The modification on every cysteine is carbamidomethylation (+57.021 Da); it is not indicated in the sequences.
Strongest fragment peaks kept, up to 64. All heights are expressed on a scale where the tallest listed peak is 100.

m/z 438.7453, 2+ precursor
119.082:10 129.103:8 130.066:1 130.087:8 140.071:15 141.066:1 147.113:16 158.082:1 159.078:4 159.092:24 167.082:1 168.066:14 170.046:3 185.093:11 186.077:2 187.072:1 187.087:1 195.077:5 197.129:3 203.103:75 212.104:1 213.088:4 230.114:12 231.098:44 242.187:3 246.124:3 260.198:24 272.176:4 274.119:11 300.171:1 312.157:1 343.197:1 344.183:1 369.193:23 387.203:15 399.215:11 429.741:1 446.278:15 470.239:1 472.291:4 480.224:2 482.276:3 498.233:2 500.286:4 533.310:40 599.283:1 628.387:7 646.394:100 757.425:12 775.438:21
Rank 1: TQ(+0.98)LSWLK
Reliability: very strong, 99%
Mods: deamidation on Q2
Share of listed intensity explained: 80%
Cleavages seen: 6 of 6
From protein: Tartrate-resistant acid phosphatase type 5 (ACP5, P13686)
Organism: Homo sapiens
Measured neutral mass: 875.476 Da
Order taken from the database: none
Peak assignments: 646.39 -> y5 | 203.10 -> a2 | 231.10 -> b2 | 533.31 -> y4 | 260.20 -> y2 | 159.09 -> imm W | 369.19 -> int. LSW-H2O | 775.44 -> y6 | 147.11 -> y1 | 387.20 -> int. LSW | 446.28 -> y3 | 757.43 -> y6-H2O | 274.12 -> int. SW | 129.10 -> y1-H2O | 130.09 -> y1-NH3 | 628.39 -> y5-H2O | 213.09 -> b2-H2O | 272.18 -> int. WL-CO | 500.29 -> int. LSWL | 242.19 -> y2-H2O | 246.12 -> int. SW-CO | 300.17 -> int. WL | 429.74 -> precursor-H2O++ | 599.28 -> b5-H2O | 344.18 -> b3

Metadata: Material from Homo sapiens was analysed. Enzyme: trypsin. The experiment used HCD for fragmentation.